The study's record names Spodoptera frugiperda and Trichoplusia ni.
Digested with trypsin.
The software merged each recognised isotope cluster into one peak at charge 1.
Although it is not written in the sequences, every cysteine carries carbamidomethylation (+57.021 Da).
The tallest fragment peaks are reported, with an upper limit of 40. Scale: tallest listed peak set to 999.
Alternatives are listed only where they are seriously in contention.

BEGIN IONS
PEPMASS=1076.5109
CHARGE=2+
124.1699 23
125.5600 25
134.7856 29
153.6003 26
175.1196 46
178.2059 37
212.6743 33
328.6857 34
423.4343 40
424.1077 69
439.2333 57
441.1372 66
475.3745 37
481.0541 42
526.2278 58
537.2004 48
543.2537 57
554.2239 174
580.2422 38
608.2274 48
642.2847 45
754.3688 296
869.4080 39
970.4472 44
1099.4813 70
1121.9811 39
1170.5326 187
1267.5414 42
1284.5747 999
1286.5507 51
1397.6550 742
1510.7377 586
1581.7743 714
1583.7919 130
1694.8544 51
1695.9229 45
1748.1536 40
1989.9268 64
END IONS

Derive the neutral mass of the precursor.
The neutral mass is 2151.007 Da, from (m/z − 1.00728) × 2.

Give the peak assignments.
y11 at 1284.5747, y12 at 1397.6550, y14 at 1581.7743, y13 at 1510.7377, y6 at 754.3688, y10 at 1170.5326, b6-NH3 at 554.2239, y9 at 1099.4813, b5-NH3 at 441.1372, y3 at 439.2333, y15 at 1694.8544, y1 at 175.1196, b7 at 642.2847, y8 at 970.4472, y11-NH3 at 1267.5414, y7 at 869.4080

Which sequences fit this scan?
#1 NGGDNIALINAETDESVTYR	99%

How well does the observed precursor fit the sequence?
The m/z calculates to 1076.5113, so the error is -0.4 ppm.

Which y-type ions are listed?
y1, y3, y6, y7, y8, y9, y10, y11, y12, y13, y14 and y15.